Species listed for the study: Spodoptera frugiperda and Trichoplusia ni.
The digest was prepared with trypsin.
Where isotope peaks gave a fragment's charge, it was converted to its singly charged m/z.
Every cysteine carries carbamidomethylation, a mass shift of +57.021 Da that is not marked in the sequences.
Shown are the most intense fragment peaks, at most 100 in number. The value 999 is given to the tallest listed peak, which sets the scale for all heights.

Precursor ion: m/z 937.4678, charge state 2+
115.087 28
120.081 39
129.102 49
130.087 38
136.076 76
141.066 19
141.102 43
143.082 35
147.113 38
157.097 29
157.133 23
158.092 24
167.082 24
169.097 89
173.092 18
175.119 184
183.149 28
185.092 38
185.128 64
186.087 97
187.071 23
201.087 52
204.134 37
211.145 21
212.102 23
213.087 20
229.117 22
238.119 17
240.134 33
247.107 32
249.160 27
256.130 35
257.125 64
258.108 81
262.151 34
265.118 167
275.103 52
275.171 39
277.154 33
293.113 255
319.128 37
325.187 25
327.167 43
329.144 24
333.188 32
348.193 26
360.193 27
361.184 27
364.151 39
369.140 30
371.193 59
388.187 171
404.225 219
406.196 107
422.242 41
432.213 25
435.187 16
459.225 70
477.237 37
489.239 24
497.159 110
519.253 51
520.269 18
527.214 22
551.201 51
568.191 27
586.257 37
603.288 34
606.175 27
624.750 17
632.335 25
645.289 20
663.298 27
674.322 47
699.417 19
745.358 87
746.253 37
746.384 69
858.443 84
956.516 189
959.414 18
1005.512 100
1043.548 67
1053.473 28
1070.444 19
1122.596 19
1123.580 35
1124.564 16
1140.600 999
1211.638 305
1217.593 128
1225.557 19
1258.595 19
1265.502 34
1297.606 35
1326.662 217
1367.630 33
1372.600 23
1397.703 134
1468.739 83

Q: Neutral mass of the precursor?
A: The expression (m/z − 1.00728) × 2 evaluates to 1872.921 Da.

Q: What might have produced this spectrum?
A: EYLAADAPSPINIDAASR - very high

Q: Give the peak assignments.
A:
115.087 internal-AA-CO
136.076 Y immonium
141.102 internal-AP-CO
143.082 internal-AA
157.097 internal-PS-CO
157.133 internal-LA-CO
158.092 y1-NH3
167.082 internal-PS-H2O
169.097 internal-AP
175.119 y1
183.149 internal-PI-CO
185.092 internal-PS
185.128 internal-LA
187.071 internal-AD
211.145 internal-PI
229.117 internal-ID
238.119 internal-APS-H2O
249.160 internal-YL-CO
256.130 internal-APS
258.108 internal-AAD
262.151 y2
265.118 a2
275.103 b2-H2O
277.154 internal-YL
293.113 b2
325.187 internal-PIN
329.144 internal-AADA
333.188 y3
348.193 internal-YLA
371.193 internal-LAAD
388.187 b3-H2O
404.225 y4
406.196 b3
459.225 b4-H2O
477.237 b4
519.253 y5
632.335 y6
645.289 b6-H2O
663.298 b6
746.384 y7
956.516 y9
1043.548 y10
1122.596 y11-H2O
1123.580 y11-NH3
1140.600 y11
1211.638 y12
1326.662 y13
1397.703 y14
1468.739 y15

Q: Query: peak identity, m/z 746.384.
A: Ion y7 is the peak at m/z 746.384: the last 7 residues (NIDAASR), charge 1+.

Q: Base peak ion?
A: What appears at m/z 1140.600 is y11, namely the last 11 residues (PSPINIDAASR), charge 1+.

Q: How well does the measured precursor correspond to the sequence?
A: We calculate m/z 937.4682, so the error is -0.4 ppm.